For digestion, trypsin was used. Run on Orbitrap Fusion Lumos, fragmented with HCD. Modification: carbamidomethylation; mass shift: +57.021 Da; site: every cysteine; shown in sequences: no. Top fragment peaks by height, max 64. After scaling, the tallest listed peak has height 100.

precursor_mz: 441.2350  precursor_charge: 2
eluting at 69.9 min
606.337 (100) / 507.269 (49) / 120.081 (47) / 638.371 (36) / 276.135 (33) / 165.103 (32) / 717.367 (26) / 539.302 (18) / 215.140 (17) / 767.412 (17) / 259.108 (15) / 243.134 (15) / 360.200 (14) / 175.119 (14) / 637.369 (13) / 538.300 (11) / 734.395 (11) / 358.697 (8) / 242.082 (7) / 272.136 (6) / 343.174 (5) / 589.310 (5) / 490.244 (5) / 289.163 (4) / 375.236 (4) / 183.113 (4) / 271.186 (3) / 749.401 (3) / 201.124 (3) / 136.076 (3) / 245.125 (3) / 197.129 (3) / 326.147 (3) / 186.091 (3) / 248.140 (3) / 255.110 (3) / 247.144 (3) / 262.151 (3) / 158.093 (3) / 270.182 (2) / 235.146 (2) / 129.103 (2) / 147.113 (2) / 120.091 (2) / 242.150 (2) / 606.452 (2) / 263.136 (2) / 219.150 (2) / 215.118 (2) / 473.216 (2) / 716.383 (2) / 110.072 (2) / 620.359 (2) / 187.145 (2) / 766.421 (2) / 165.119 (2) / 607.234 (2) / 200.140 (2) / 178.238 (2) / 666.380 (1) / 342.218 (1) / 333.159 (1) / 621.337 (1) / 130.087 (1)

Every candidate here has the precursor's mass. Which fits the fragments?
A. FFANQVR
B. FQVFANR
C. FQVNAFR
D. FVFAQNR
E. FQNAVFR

Which one? B, FQVFANR. Number of matched b and y ions: 2 for A, 7 for B, 5 for C, 4 for D and 4 for E.

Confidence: confident, 99%
Fragment assignments:
m/z 606.337: y5
m/z 507.269: y4
m/z 120.081: Imm-F
m/z 276.135: b2
m/z 717.367: y6-NH3
m/z 259.108: b2-NH3
m/z 360.200: y3
m/z 175.119: y1
m/z 734.395: y6
m/z 272.136: y2-NH3
m/z 343.174: y3-NH3
m/z 589.310: y5-NH3
m/z 490.244: y4-NH3
m/z 289.163: y2
m/z 248.140: a2
m/z 247.144: int(VF)
m/z 158.093: y1-NH3
m/z 219.150: int(VF-CO)
m/z 333.159: int(FAN)